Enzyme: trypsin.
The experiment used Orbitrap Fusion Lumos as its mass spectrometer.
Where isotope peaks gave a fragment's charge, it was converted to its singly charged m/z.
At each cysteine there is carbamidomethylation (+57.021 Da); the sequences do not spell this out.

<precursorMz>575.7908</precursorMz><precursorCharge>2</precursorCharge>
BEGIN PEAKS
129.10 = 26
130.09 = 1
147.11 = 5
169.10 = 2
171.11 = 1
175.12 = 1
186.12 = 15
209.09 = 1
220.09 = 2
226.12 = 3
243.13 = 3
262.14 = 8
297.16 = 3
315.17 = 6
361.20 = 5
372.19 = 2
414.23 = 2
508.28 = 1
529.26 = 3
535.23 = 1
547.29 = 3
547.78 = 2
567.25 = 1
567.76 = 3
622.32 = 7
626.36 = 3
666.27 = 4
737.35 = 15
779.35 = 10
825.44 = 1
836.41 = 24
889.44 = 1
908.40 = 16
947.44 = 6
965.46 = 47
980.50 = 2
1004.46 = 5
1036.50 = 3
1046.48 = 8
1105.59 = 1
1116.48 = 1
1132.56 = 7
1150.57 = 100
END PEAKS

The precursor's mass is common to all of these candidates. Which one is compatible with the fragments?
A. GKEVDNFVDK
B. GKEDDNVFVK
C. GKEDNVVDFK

A, which is GKEVDNFVDK. Looking at matched b and y ions, we get 13 for A, 8 for B and 9 for C.

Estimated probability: 0.99
Assignments: 129.10: y1-H2O, 130.09: y1-NH3, 147.11: y1, 169.10: b2-NH3, 186.12: b2, 262.14: y2, 297.16: b3-H2O, 315.17: b3, 414.23: b4, 508.28: y4, 529.26: b5, 622.32: y5, 737.35: y6, 836.41: y7, 889.44: b8, 947.44: y8-H2O, 965.46: y8, 1004.46: b9, 1150.57: precursor